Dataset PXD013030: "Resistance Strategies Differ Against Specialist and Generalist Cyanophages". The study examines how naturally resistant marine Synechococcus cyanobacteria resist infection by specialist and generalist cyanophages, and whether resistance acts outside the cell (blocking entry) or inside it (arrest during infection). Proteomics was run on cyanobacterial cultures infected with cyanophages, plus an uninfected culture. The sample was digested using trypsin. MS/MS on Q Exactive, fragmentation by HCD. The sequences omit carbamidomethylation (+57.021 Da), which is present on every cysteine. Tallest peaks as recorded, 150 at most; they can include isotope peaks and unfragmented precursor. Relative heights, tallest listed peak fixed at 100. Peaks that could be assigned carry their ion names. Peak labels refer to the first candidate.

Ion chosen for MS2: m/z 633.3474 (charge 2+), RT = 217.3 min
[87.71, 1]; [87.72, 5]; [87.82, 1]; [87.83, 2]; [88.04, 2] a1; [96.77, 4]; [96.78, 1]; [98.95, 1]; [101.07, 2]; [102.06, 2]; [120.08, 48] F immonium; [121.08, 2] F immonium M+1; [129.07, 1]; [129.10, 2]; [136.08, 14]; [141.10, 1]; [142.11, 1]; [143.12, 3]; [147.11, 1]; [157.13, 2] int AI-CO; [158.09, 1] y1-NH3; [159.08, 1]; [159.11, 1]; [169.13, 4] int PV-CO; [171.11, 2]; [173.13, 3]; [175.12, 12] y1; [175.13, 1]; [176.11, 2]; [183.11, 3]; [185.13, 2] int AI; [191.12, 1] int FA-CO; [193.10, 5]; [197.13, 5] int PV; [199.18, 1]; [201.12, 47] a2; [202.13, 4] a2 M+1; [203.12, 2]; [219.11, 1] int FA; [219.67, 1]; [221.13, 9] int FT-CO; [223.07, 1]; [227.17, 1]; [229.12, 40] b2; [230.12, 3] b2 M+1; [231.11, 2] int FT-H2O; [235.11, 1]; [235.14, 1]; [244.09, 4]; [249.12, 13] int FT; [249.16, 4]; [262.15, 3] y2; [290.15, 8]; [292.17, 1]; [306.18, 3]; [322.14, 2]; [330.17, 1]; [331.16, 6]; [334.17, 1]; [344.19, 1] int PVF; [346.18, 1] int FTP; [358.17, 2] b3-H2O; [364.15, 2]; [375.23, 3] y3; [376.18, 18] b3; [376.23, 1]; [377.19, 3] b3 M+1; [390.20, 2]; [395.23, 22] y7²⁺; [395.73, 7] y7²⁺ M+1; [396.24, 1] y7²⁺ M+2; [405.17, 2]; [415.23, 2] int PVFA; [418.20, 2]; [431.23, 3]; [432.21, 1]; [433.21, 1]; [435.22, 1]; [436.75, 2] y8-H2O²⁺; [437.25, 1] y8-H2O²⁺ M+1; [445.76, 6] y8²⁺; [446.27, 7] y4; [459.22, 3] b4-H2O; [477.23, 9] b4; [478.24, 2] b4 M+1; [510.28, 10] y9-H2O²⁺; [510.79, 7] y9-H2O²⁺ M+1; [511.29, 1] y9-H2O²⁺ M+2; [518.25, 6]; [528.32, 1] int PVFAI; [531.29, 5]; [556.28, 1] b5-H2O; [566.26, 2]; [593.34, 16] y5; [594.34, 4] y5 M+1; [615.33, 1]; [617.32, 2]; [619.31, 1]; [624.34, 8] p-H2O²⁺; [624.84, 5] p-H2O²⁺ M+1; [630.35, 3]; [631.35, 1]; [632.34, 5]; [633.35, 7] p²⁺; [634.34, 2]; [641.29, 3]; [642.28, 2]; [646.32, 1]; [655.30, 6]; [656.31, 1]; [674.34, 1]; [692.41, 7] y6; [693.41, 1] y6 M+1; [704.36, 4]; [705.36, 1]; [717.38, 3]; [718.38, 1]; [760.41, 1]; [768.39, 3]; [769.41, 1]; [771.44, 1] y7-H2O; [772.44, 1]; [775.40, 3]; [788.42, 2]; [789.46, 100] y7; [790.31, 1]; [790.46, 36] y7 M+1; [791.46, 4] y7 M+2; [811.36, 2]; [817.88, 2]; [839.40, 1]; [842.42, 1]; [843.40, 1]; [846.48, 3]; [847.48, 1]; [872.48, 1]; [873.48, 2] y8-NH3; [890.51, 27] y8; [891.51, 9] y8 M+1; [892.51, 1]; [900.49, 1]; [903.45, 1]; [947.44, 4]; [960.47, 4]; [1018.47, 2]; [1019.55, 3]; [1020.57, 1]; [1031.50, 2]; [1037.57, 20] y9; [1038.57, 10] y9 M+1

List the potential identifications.
DLFTPVFAISR [99%]

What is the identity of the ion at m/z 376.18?
The ion b3 accounts for m/z 376.18: the first 3 residues (DLF), charge 1+.

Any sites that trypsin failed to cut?
None were missed.

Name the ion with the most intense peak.
m/z 789.46 is due to y7, that is, the last 7 residues (PVFAISR), charge 1+.

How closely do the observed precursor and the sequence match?
m/z calculated: 633.3481. Resulting error: -1.0 ppm.